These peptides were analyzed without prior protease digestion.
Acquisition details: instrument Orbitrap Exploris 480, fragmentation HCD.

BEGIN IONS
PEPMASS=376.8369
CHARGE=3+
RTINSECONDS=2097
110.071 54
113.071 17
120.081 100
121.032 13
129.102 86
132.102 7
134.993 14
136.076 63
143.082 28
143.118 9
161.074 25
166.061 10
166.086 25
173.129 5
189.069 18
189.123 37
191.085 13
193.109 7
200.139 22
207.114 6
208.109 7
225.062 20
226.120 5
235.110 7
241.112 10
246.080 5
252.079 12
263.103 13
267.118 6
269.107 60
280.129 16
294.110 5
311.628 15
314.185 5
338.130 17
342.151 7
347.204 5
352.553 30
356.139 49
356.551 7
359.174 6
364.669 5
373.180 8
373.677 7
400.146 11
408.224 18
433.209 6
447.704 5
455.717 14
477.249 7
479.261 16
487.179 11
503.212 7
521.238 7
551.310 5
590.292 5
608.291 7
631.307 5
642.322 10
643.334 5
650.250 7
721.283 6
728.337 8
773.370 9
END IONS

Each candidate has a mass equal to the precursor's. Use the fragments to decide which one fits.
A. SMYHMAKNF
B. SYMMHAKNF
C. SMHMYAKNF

Choice C, SMHMYAKNF.

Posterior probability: 99%
What each peak is:
110.071,imm. H
120.081,imm. F
136.076,imm. Y
166.086,y1+
191.085,a2+
200.139,int. AK
207.114,int. YA-CO
235.110,int. YA
241.112,int. MH-CO
263.103,y2-NH3+
269.107,int. MH
280.129,y2+
314.185,int. AKN
338.130,b3-H2O+
356.139,b3+
400.146,int. MHM
408.224,y3+
455.717,y7++
477.249,int. YAKN
479.261,y4+
487.179,b4+
521.238,y8++
642.322,y5+
650.250,b5+
721.283,b6+
773.370,y6+